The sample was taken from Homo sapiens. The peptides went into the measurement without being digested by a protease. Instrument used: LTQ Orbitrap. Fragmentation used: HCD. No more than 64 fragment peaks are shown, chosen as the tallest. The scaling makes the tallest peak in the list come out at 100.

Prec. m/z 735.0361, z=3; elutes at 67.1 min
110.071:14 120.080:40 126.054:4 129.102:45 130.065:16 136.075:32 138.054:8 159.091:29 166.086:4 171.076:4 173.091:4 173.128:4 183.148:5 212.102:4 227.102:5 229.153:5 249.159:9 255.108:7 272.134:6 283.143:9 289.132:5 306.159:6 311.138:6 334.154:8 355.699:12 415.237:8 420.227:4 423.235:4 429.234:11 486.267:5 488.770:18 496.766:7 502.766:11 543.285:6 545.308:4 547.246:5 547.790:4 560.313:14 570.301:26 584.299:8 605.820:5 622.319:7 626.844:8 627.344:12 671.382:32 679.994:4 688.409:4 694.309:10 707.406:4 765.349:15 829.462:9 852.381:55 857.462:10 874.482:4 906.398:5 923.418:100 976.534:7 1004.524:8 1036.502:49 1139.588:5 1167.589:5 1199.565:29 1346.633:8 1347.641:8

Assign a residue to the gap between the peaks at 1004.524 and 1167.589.
A difference of 163.065 is observed; it matches tyrosine (Y), residue mass 163.063.

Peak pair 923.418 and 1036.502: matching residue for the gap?
Measured gap 113.084 versus residue mass 113.084: a match to leucine or isoleucine (L/I).

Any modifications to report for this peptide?
No modifications to list.

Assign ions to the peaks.
ion	m/z
y4	547.246
y5	694.309
y6	765.349
y7	852.381
y8	923.418
y9	1036.502
y10	1199.565
y11	1346.633
b2	272.134
b4	486.267
b5	543.285
b6	671.382
b7	857.462
b7(2+)	429.234
b8	1004.524
b8(2+)	502.766
b9	1167.589
b9(2+)	584.299
y8-17	906.398
b2-17	255.108
b7-18(2+)	420.227
a7	829.462
a8	976.534
a9	1139.588
internal FY-28	283.143
internal WF-28	306.159
internal FY	311.138
internal WF	334.154
imm. F	120.080
imm. Y	136.075
imm. W	159.091
y11 iso1	1347.641

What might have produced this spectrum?
DRITGKWFYIASAFRNEE, near certain, 99%

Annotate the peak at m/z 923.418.
Identity of m/z 923.418: y8 - the last 8 residues (ASAFRNEE), charge 1+.

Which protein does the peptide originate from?
Alpha-1-acid glycoprotein 2 (ORM2, P19652), residues 37 to 54; it is shared, with other genes numbering 1.

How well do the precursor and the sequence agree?
Calc. m/z 735.0359, error +0.3 ppm.

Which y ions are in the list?
y4, y5, y6, y7, y8, y9, y10 and y11.